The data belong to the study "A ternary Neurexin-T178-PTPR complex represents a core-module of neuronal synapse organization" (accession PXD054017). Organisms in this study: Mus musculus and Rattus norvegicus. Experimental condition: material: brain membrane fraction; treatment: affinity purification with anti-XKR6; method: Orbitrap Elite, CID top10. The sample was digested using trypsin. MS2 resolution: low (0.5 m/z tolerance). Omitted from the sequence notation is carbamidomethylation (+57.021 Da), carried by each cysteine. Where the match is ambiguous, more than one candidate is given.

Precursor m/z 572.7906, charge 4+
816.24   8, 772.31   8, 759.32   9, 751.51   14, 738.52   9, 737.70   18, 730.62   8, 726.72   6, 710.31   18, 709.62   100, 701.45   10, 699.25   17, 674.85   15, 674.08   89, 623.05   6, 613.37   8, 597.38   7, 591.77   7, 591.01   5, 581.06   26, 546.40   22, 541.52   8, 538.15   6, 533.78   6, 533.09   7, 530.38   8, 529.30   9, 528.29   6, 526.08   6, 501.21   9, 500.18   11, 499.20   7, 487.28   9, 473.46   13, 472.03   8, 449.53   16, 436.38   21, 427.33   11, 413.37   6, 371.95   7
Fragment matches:
m/z 613.37: y6
m/z 581.06: y10^2
m/z 674.08: y11^2
m/z 709.62: y12^2
m/z 473.46: y12^3
m/z 759.32: y13^2
m/z 500.18: b5
m/z 772.31: b8
m/z 472.03: b10^2
m/z 710.31: b13^2
m/z 529.30: a6
Best hit: ASQNVGTNVAWYQQKPGQSPK (prob. 90%)
Mass error: -0.5 ppm
Intensity explained: 51%
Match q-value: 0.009
Precursor neutral mass: 2287.133 Da